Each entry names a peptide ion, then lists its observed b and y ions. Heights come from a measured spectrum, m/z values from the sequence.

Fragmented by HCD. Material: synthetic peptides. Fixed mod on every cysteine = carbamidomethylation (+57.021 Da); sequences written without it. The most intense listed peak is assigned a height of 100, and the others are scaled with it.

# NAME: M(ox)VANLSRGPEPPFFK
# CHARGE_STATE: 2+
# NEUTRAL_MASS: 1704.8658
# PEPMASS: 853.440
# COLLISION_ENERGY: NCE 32
147.113/20 (y1) | 247.111/15 (b2) | 294.181/33 (y2) | 318.148/12 (b3) | 423.219/2 (b8^2) | 432.191/4 (b4) | 441.250/3 (y3) | 536.266/7 (b10^2)
538.302/21 (y4) | 545.275/2 (b5) | 584.793/14 (b11^2) | 633.319/8 (b12^2) | 635.355/100 (y5) | 694.870/3 (y12^2) | 706.853/4 (b13^2) | 730.388/14 (y13^2)
764.398/1 (y6) | 779.922/5 (y14^2) | 780.387/2 (b14^2) | 788.408/7 (b7) | 845.430/5 (b8) | 861.451/2 (y7) | 918.472/7 (y8) | 942.483/1 (b9)
1071.525/50 (b10) | 1074.573/4 (y9) | 1161.605/13 (y10) | 1168.578/4 (b11) | 1274.689/5 (y11) | 1388.732/9 (y12) | 1412.699/7 (b13) | 1459.769/14 (y13)
1559.767/3 (b14)

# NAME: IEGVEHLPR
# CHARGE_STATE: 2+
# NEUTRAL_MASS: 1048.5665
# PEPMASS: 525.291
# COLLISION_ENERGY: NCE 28
175.119/4 (y1) | 243.134/38 (b2) | 261.661/4 (y4^2) | 272.172/31 (y2) | 300.155/18 (b3) | 326.182/5 (y5^2) | 375.716/4 (y6^2) | 385.256/15 (y3)
399.224/6 (b4) | 404.227/85 (y7^2) | 468.749/61 (y8^2) | 522.315/34 (y4) | 528.266/4 (b5) | 651.357/47 (y5) | 665.325/12 (b6) | 750.426/10 (y6)
778.409/15 (b7) | 807.447/100 (y7) | 936.490/29 (y8)

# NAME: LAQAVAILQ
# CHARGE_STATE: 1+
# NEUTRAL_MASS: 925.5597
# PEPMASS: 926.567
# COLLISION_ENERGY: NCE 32
147.076/12 (y1) | 185.128/13 (b2) | 260.160/24 (y2) | 313.187/60 (b3) | 384.224/84 (b4) | 444.282/5 (y4) | 483.293/50 (b5) | 554.330/100 (b6)
667.414/32 (b7) | 780.498/6 (b8)

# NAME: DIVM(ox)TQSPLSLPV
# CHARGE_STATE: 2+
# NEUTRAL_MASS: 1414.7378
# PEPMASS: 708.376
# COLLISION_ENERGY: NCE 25
215.139/100 (y2) | 229.118/2 (b2) | 328.187/1 (b3) | 328.223/6 (y3) | 475.222/2 (b4) | 576.270/2 (b5) | 625.392/2 (y6) | 704.328/3 (b6)
712.424/2 (y7) | 791.360/7 (b7) | 1001.497/4 (b9) | 1088.529/4 (b10) | 1201.613/11 (b11)